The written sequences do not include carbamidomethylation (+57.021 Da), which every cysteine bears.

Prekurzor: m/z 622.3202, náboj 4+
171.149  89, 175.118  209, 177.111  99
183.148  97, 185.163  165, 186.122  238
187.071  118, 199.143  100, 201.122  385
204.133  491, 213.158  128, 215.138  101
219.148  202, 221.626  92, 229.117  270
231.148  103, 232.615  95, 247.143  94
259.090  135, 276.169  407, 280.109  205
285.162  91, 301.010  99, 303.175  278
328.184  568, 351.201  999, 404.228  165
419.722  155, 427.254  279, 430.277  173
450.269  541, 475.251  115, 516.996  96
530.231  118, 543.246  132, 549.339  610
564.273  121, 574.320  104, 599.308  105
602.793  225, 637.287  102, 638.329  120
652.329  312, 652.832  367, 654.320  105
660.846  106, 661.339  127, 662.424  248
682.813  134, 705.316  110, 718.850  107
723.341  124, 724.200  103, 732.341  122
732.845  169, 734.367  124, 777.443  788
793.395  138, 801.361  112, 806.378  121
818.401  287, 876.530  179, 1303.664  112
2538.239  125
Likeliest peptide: FKQGDELKEEVCFVDIVVFGK
Est. probability: 99%
Mods: only the fixed ones | Theoretical neutral mass: 2485.2563 Da | Error: -1.8 ppm | Share of listed intensity explained: 67% | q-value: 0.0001 | Protein's organism: Nitrospira moscoviensis | Measured neutral mass: 2485.252 Da | Stretches of unproven order: F1-K2, G4-E6, K8-E10, F13-V14, G20-K21
Labelled peaks: 171.149 is internal-VV-CO; 185.163 is internal-IV-CO; 186.122 is y2-H2O; 199.143 is internal-VV; 201.122 is internal-EV-CO; 204.133 is y2; 213.158 is internal-IV; 219.148 is internal-FV-CO; 229.117 is internal-EV; 247.143 is internal-FV; 259.090 is internal-EE; 276.169 is b2; 328.184 is internal-VDI; 351.201 is y3; 404.228 is b3; 427.254 is internal-VDIV; 450.269 is y4; 475.251 is internal-FVDI; 549.339 is y5; 602.793 is b10++; 652.329 is b11++; 652.832 is b11++ iso1; 662.424 is y6; 705.316 is b6; 723.341 is b12-H2O++; 732.341 is b12++; 732.845 is b12++ iso1; 777.443 is y7; 818.401 is b7; 1303.664 is b11

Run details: Sampled organism(s): Nitrospira moscoviensis. Proteins were subjected to digestion with trypsin. The experiment used Q Exactive as its mass spectrometer.